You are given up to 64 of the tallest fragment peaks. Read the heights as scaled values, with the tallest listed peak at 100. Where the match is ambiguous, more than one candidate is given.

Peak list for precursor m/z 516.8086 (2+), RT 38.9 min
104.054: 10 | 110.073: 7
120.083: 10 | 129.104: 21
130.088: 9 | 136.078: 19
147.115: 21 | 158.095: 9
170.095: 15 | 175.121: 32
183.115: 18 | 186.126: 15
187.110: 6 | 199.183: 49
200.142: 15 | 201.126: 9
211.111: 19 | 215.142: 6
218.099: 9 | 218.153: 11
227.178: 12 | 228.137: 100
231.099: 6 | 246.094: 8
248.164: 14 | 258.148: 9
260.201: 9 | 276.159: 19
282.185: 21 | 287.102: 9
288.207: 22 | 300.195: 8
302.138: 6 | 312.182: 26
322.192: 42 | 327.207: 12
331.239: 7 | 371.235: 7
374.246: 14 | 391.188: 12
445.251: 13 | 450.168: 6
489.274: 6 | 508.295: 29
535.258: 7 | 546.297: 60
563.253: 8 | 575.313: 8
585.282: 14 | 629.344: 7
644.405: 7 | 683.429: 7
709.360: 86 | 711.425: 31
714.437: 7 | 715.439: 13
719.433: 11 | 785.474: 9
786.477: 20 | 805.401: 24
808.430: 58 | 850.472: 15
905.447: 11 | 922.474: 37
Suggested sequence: RLQAIEFR (85%)
Elemental formula: C46H77N15O12; Bonds covered: 2 of 7; Observed mass: 1031.603 Da; Order not shown by the fragments: R1-E6
What each peak is:
  120.083 imm F
  158.095 y1-NH3
  175.121 y1
  322.192 y2
  508.295 precursor-NH3²⁺
  546.297 y4-H2O
  711.425 b6

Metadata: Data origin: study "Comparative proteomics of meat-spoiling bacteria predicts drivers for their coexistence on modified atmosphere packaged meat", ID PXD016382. Recorded for this sample: material: bacterial cells; medium: meat simulation medium; time: exponential growth phase. Enzymatic digestion was performed using trypsin. Instrument = Q Exactive HF-X; fragmentation = HCD.